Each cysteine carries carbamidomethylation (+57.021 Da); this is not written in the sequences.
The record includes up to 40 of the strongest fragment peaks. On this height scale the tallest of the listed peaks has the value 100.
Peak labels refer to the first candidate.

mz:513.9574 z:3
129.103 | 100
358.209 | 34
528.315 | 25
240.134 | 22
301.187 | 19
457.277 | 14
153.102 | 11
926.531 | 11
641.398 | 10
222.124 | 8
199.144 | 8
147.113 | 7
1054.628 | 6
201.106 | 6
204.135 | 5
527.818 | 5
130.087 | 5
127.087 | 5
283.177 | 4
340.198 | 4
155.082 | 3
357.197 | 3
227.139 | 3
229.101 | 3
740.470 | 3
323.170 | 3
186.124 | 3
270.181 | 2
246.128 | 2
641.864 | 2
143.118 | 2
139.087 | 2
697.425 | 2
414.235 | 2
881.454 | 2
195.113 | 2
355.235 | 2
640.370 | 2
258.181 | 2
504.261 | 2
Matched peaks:
147.113,y1
204.135,y2
301.187,y3
358.209,y4
457.277,y5
528.315,y6
641.398,y7
740.470,y8
926.531,y10
1054.628,y11
527.818,y11^2
641.864,y13^2
129.103,y1-18
130.087,y1-17
186.124,y2-18
283.177,y3-18
340.198,y4-18
240.134,b2-18
881.454,b8-18
127.087,GP-28 internal
155.082,GP internal
201.106,PM-28 internal
229.101,PM internal
357.197,KPM internal
414.235,KGEV internal
Match: EKPMKGEVIAVGPGK
Estimated confidence: 0.99
Modifications: none | Calculated monoisotopic mass: 1538.8490 Da | Error: +0.9 ppm | Matched intensity: 84% | Backbone bonds with an ion: 11 of 14 | Neutral mass: 1538.850 Da | Residues whose order the peaks leave open: E1-K2, P3-M4, G6-E7

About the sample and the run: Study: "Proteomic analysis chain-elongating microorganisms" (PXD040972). The digestion used trypsin. MS2 spectra: HCD, acquired on Q Exactive.